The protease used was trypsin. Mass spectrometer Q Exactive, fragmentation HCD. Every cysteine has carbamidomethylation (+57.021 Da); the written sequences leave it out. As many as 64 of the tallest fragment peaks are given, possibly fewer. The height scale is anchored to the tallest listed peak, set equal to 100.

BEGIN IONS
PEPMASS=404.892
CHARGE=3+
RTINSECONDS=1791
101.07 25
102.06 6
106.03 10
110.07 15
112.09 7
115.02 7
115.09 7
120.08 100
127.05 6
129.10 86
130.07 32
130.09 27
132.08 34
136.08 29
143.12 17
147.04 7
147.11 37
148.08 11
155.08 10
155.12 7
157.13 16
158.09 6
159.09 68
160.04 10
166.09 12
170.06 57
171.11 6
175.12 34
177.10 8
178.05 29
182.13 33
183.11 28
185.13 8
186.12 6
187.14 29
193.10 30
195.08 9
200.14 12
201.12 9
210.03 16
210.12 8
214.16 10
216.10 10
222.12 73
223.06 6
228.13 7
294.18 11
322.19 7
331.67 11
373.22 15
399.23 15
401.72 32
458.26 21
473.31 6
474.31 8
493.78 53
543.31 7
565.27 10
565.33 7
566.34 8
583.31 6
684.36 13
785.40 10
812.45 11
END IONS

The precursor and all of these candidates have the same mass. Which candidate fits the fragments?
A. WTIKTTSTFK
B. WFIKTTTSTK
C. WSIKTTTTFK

Answer: A
Matched b and y ions: 5 for A, 1 for B and 2 for C.

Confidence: very high
Peak assignments: imm(F) (120.08); y1-H2O (129.10); y1-NH3 (130.09); y1 (147.11); imm(W) (159.09); y2 (294.18); a3 (373.22); y5 (583.31); y6 (684.36); y7 (812.45)